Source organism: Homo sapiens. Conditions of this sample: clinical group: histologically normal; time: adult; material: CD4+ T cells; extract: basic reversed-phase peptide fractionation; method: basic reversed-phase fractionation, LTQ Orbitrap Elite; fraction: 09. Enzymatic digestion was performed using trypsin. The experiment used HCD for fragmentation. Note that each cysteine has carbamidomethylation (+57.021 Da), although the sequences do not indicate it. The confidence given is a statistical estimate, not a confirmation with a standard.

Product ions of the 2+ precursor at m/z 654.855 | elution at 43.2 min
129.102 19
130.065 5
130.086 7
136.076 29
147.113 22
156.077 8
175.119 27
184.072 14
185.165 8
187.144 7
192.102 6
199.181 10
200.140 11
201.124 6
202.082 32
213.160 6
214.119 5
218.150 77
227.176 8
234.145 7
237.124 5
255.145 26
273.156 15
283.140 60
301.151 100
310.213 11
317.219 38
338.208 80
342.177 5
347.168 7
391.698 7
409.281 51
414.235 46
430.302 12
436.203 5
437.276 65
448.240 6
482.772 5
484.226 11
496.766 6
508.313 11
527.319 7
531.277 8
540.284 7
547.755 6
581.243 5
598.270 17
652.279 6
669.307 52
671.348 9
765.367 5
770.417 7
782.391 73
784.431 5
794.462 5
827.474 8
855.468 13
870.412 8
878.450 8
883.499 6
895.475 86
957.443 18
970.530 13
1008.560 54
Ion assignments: y(1) 175.119 | y(3) 347.168 | y(4) 484.226 | y(5) 598.270 | y(6) 669.307 | y(7) 782.391 | y(7)++ 391.698 | y(8) 895.475 | y(8)++ 448.240 | y(9) 1008.560 | b(2) 202.082 | b(3) 301.151 | b(4) 414.235 | b(5) 527.319 | y(5)-NH3 581.243 | y(6)-NH3 652.279 | y(7)-NH3 765.367 | y(8)-NH3 878.450 | b(2)-H2O 184.072 | b(3)-H2O 283.140 | a(3) 273.156 | internal VI-CO 185.165 | internal II-CO 199.181 | internal TV 201.124 | internal VI 213.160 | internal II 227.176
Sequence: (+43.01)-GTVIIIANHGDR
Estimated confidence: 0.99
Competing matches: none close
Calculated mass: 1307.6946 Da
Protein match: UTP--glucose-1-phosphate uridylyltransferase (UGP2, Q16851)
Organism: Homo sapiens
Neutral mass: 1307.695 Da
Residues the ladder does not order: G1-T2, G10-D11